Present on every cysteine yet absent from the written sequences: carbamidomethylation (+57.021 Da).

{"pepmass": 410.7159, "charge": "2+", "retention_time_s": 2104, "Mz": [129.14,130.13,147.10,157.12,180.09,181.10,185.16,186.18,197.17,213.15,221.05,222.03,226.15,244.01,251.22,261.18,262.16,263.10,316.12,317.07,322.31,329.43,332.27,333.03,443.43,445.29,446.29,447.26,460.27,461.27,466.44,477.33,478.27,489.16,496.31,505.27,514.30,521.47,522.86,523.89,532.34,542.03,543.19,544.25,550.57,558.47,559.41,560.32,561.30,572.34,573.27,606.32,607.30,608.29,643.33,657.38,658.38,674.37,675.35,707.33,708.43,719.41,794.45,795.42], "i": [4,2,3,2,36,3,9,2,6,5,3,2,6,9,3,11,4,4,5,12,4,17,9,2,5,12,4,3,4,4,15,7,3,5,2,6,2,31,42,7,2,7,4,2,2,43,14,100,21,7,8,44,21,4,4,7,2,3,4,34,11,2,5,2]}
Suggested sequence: IM(+15.99)DLANK (prob. 99%)
Modified residues: oxidation on M2; Chemical formula: C34H61N9O12S; Precursor error: +1.5 ppm; Bond coverage: 5 of 6; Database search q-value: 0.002; Protein match: Lipopolysaccharide biosynthesis protein (rffA, Q6MLY2); Residues: 139-145
Matched peaks: {"147.10": "y1", "332.27": "y3", "445.29": "y4", "560.32": "y5", "707.33": "y6", "489.16": "b4", "674.37": "b6", "129.14": "y1-H2O", "657.38": "b6-NH3", "532.34": "a5", "261.18": "y2 or b2", "446.29": "y4+i", "561.30": "y5+i", "658.38": "b6-NH3+i", "708.43": "y6+i"}

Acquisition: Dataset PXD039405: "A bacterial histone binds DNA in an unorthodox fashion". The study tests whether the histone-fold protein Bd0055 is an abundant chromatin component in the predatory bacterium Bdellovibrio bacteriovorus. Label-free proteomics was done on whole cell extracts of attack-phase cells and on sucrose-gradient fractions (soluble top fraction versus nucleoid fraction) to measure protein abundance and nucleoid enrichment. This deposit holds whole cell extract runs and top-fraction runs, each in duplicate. Experimental condition: organism: Bdellovibrio bacteriovorus; material: cells; extract: sucrose gradient top fraction (soluble cytosolic proteins); method: LTQ Orbitrap Velos, CID, 120 min stepped gradient. Digestion: trypsin. Spectra were acquired by CID fragmentation. Fragment tolerance: 0.5 m/z.